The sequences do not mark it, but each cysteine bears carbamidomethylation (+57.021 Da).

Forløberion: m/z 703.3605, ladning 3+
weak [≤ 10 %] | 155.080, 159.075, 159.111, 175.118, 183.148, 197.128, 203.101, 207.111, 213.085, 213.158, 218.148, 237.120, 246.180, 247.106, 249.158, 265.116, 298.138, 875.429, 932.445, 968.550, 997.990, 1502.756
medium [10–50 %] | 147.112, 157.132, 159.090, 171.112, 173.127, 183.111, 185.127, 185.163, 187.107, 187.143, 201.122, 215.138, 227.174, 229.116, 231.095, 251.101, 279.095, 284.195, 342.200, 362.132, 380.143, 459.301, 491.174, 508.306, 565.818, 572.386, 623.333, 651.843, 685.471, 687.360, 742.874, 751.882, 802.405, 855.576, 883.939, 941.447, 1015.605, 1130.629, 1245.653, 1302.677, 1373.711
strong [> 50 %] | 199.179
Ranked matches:
  LLDYTEAGDN(+0.98)CGLLLRGVK, probability 0.99
Modified residues: deamidation on N10; Molecular formula: C91H150N24O31S; Calculated mass: 2107.0620 Da; Error: -1.1 ppm; Explained intensity: 79%; Bond coverage: 16 of 18; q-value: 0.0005; Order not shown by the fragments: G12-L13, R16-G17
Assignments: a2 = 199.179; y15^2 = 802.405; y13^2 = 687.360; y1 = 147.112; LD-28 internal = 201.122; b2 = 227.174; y12 = 1302.677; y17^2 = 941.447; b3 = 342.200; y9 = 1015.605; y10 = 1130.629; DY-28 internal = 251.101; y13 = 1373.711; y12^2 = 651.843; y10^2 = 565.818; y11 = 1245.653; y14^2 = 751.882; GL internal = 171.112; TE internal = 231.095; y16^2 = 883.939; LD internal = 229.116; DY internal = 279.095; y6 = 685.471; y11^2 = 623.333; DYT-18 internal = 362.132; y8 = 855.576; y9^2 = 508.306; GLL internal = 284.195; y5 = 572.386; y14-18^2 = 742.874; y4 = 459.301; DYT internal = 380.143; TE-28 internal = 203.101; y16-17^2 = 875.429; YT internal = 265.116; YT-28 internal = 237.120; TE-18 internal = 213.085; y17-18^2 = 932.445; YT-18 internal = 247.106; y18^2 = 997.990; y14 = 1502.756; y2 = 246.180

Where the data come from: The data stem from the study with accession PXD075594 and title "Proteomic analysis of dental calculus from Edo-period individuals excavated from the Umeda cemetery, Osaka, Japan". Sample details: organism: Homo sapiens; material: dental calculus (archaeological). Enzyme: trypsin. Which instrument and fragmentation? Q Exactive Plus and HCD.